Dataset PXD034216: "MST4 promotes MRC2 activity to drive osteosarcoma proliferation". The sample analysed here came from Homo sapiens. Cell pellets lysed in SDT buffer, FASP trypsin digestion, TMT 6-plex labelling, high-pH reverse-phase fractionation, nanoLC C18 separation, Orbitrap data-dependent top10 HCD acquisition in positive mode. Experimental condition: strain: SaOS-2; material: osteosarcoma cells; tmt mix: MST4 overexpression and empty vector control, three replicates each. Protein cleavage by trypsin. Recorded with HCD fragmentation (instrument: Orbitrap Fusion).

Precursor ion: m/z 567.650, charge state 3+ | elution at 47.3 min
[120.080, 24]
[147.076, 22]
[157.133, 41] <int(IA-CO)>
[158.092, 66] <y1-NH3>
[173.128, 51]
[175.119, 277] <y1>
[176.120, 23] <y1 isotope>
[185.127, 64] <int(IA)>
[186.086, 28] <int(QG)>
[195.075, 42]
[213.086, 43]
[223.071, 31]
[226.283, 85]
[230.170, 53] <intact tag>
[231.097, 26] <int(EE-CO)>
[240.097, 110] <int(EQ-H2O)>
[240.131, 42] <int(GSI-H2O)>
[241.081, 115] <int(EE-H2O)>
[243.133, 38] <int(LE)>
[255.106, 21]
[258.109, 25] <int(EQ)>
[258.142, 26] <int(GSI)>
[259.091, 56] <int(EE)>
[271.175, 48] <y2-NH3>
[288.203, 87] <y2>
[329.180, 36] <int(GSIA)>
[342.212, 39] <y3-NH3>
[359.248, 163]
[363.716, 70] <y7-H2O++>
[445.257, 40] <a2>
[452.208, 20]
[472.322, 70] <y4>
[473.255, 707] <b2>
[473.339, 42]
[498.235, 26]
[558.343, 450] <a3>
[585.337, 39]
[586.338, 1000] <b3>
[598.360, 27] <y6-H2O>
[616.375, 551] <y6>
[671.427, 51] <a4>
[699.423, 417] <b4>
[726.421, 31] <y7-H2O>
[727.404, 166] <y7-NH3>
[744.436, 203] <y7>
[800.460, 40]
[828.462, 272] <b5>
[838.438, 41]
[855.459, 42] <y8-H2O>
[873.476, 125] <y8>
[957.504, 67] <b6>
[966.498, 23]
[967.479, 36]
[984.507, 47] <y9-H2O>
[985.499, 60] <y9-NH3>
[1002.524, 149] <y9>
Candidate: [TMT6plex]-ENLLEEQGSIALR (almost certain)
Modifications: a TMT 6/10/11-plex tag on the N-terminus
Calculated mass: 1699.9308 Da
Share of listed intensity explained: 88%
Bond coverage: 9 of 12
Neutral mass: 1699.928 Da
Order not shown by the fragments: E1-N2, G8-S9, I10-A11